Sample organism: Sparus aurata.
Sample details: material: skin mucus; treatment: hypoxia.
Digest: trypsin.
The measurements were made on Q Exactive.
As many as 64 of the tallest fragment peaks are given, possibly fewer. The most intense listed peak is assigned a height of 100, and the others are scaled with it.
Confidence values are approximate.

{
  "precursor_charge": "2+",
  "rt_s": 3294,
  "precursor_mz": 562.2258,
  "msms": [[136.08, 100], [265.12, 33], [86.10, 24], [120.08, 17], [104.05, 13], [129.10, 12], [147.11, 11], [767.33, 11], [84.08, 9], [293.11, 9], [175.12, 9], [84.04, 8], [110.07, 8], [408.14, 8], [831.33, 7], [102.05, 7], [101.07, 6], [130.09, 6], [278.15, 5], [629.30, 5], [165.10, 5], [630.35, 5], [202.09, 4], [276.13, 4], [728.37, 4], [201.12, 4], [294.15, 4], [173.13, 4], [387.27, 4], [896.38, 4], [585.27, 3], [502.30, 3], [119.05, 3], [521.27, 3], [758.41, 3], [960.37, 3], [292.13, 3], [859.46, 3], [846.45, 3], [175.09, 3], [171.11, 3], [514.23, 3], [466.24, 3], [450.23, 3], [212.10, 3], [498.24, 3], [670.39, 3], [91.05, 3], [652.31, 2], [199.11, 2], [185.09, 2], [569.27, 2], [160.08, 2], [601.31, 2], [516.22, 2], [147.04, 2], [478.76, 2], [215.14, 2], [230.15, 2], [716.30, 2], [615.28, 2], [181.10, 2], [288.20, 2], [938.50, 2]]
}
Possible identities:
1. YEDM(ox)AGYMK [0.65]
2. YEDMAGYM(ox)K [0.35]
The doubt is over which residue is modified.
Protein: 14-3-3 domain-containing protein (ywhaq, A0A671YPV9) | Position in protein: 20-28 | Taxon: Sparus aurata
Peak annotations (best match):
m/z 147.11: y1
m/z 278.15: y2
m/z 498.24: y4
m/z 569.27: y5
m/z 716.30: y6
m/z 831.33: y7
m/z 960.37: y8
m/z 293.11: b2
m/z 408.14: b3
m/z 129.10: y1-H2O
m/z 130.09: y1-NH3
m/z 652.31: y6-CH4SO
m/z 767.33: y7-CH4SO
m/z 896.38: y8-CH4SO
m/z 265.12: a2
m/z 292.13: AGY internal
m/z 84.04: imm E-H2O
m/z 84.08: imm K-NH3
m/z 102.05: imm E
m/z 104.05: imm M
m/z 136.08: imm Y